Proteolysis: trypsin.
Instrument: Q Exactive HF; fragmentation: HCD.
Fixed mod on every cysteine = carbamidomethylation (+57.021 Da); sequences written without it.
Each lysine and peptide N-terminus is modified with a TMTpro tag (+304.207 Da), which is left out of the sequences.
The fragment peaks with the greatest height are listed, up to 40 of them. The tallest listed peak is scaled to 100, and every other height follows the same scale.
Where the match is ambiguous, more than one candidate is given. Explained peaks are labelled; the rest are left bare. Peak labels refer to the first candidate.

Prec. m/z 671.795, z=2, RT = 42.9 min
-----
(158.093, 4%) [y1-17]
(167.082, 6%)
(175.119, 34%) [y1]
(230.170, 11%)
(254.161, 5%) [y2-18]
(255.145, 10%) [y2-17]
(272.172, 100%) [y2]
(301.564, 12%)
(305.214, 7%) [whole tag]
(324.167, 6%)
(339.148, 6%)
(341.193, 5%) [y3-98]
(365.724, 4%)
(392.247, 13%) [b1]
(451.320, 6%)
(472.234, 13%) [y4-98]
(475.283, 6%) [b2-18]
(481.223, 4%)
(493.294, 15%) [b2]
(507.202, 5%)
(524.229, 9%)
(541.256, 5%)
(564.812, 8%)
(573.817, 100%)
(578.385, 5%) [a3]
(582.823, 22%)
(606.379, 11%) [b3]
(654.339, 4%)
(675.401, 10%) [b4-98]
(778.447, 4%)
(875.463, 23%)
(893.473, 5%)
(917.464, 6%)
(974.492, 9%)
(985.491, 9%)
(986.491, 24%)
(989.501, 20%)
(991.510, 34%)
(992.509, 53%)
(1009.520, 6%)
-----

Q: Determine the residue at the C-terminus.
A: Arginine, R.

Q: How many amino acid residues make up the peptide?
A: The peptide is 8 residues long.

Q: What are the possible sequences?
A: STLS(+79.97)MS(+79.97)PR, 0.99

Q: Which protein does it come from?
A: Protein phosphatase 1 regulatory subunit 1A (Ppp1r1a, Q9ERT9), residues 62 to 69.

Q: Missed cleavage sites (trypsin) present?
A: Missed cleavages: none.

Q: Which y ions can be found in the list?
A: y1 and y2.